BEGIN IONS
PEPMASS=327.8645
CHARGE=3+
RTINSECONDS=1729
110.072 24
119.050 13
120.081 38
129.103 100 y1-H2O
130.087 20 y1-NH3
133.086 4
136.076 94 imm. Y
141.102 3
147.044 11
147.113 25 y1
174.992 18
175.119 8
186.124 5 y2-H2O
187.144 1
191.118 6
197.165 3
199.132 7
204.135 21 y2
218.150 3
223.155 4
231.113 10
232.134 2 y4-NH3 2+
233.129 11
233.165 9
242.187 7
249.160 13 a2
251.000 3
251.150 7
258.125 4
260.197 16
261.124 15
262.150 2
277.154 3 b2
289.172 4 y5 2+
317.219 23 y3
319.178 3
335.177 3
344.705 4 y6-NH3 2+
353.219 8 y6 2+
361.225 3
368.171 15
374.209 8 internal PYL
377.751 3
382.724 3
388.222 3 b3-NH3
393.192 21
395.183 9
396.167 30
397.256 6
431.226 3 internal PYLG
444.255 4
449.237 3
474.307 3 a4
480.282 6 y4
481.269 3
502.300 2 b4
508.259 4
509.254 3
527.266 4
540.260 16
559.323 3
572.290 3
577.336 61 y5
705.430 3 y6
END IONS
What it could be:
* YIKPYLGK, 0.99
Formula: C49H76N10O11
Monoisotopic mass: 980.5695 Da
Explained intensity: 53%
Backbone bonds with an ion: 6 of 7
Source protein: Protein MMS22-like (MMS22L, Q6ZRQ5)
Stretches of unproven order: Y1-I2

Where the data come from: The sample was obtained from Homo sapiens. Digestion was done with trypsin. Fragmented using HCD.